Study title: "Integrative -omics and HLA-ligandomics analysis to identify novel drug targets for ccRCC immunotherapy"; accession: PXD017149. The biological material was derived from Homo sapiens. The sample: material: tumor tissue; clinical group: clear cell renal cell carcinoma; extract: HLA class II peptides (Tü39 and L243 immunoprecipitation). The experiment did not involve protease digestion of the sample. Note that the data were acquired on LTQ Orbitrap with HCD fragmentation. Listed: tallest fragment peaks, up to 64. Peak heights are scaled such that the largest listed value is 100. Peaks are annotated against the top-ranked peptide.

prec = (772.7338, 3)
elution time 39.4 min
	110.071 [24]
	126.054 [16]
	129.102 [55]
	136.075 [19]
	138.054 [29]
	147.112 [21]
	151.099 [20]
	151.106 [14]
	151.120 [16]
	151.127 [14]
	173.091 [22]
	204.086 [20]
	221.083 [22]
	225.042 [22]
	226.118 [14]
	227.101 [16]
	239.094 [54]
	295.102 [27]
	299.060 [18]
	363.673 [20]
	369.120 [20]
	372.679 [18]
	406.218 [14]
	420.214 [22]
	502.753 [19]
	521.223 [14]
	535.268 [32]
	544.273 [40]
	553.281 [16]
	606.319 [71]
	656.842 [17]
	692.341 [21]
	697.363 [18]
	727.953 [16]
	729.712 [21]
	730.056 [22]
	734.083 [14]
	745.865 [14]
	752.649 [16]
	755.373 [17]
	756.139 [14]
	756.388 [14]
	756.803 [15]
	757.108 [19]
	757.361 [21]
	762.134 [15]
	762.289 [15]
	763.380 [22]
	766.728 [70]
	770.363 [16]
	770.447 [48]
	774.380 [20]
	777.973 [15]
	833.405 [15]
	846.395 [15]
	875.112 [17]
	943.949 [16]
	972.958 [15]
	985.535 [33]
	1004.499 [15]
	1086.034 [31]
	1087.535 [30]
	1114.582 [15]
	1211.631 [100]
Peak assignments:
147.112 → y(1)
770.447 → y(7)
985.535 → y(9)
1114.582 → y(10)
1211.631 → y(11)
606.319 → y(11)++
656.842 → y(12)++
697.363 → y(18)+++
729.712 → y(19)+++
227.101 → b(2)
372.679 → b(6)++
1004.499 → b(8)
502.753 → b(8)++
553.281 → b(9)++
129.102 → y(1)-H2O
363.673 → b(6)-H2O++
420.214 → b(7)-H2O++
1087.535 → b(9)-H2O
544.273 → b(9)-H2O++
766.728 → prec-H2O+++
110.071 → imm(H)
Best candidate: EPHRHSIFTPETNPRAGLEK - 90%
Modifications: none; Formula: C101H158N32O31; Theoretical neutral mass: 2315.1771 Da; Precursor mass error: +1.1 ppm; Taxon: Homo sapiens; Observed mass: 2315.180 Da; Order taken from the database: H3-S6, I7-F8, T12-N13, P14-E19